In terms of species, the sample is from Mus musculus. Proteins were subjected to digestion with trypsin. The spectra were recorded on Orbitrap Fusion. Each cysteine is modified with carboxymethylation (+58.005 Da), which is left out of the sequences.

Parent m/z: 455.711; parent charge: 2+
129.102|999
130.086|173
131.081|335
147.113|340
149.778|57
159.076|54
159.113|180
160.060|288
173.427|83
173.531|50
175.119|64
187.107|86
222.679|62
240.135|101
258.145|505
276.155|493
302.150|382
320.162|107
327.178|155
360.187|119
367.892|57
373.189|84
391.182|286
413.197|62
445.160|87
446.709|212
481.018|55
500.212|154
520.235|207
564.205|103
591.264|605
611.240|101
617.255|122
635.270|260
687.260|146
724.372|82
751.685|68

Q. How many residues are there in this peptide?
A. The peptide has 7 residues.

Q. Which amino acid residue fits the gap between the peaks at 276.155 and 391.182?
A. The separation is 115.027, consistent with aspartate (D) at residue mass 115.027.

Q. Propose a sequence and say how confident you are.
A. (fo)-YKAEDEK, 0.90

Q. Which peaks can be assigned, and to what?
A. 129.102: y1-18, 591.264: y5, 258.145: y2-18, 276.155: y2, 302.150: b2-18, 147.113: y1, 391.182: y3, 635.270: b5, 446.709: p-18^2, 520.235: b4, 130.086: y1-17, 617.255: b5-18, 360.187: y6^2, 320.162: b2, 445.160: int(AEDE), 373.189: b3-18

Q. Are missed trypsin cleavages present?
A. 1 altogether: after K2.

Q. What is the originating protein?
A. Heat shock cognate 71 kDa protein (Hspa8, P63017), residues 525 to 531.

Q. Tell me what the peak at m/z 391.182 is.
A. m/z 391.182, ion y3, the last 3 residues (DEK), charge 1+.